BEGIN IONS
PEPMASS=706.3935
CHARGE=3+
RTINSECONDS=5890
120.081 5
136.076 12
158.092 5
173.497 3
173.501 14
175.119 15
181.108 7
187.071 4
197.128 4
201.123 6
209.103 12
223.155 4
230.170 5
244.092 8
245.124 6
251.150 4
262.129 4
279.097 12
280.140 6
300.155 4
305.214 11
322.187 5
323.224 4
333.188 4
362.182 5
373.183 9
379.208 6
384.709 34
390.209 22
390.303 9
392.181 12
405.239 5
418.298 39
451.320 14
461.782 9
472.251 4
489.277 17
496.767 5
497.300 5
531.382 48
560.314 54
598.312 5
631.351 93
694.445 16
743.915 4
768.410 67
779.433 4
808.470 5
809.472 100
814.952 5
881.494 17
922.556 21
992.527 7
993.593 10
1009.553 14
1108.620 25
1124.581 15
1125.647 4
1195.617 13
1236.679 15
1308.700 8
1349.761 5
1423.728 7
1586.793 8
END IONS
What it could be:
  (+304.21)-LLYDLADQLHAAVGASR [confident]
Modified residues: a TMTpro tag on the N-terminus
Chemical formula: C88[13C]7H154N24[15N]2O28
Explained intensity: 90%
Bonds covered: 15 of 16
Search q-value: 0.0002
Source protein: Electron transfer flavoprotein subunit alpha, mitochondrial (Etfa, P13803)
Location: 233-249
Neutral mass: 2116.159 Da
Residues the ladder does not order: A15-S16
Assigned peaks: b4 (809.472), y7 (631.351), y8 (768.410), y6 (560.314), b2 (531.382), b1 (418.298), y8^2 (384.709), b7 (1108.620), y4 (390.209), b5 (922.556), y5 (489.277), y9 (881.494), b3 (694.445), b8 (1236.679), y1 (175.119), y11 (1124.581), y10 (1009.553), y12 (1195.617), Y immonium (136.076), internal YD (279.097), internal HA (209.103), internal LYD (392.181), intact tag (305.214), b6 (993.593), a1 (390.303), y4-NH3 (373.183), y13 (1308.700), internal DQ (244.092), y15 (1586.793), internal HA-CO (181.108), y14 (1423.728), y10-NH3 (992.527), internal QLH (379.208), internal HAA (280.140), y2-NH3 (245.124), y1-NH3 (158.092), internal LHA (322.187), b9 (1349.761), y12^2 (598.312), y10-NH3^2 (496.767), b12^2 (814.952), internal DLA (300.155), internal LH (251.150), y3 (333.188), b11^2 (779.433), internal AD (187.071), b10^2 (743.915), y5-NH3 (472.251), internal LH-CO (223.155)

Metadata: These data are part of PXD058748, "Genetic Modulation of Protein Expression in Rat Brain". Source organism: Rattus norvegicus. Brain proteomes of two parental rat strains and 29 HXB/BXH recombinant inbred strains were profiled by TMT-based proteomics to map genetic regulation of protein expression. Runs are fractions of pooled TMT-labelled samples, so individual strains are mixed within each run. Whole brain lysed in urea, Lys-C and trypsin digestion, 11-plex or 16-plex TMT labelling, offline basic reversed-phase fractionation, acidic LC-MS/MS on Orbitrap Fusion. Conditions of this sample: material: whole brain. Protein cleavage by trypsin. Instrument: Orbitrap Fusion (fragmentation by HCD).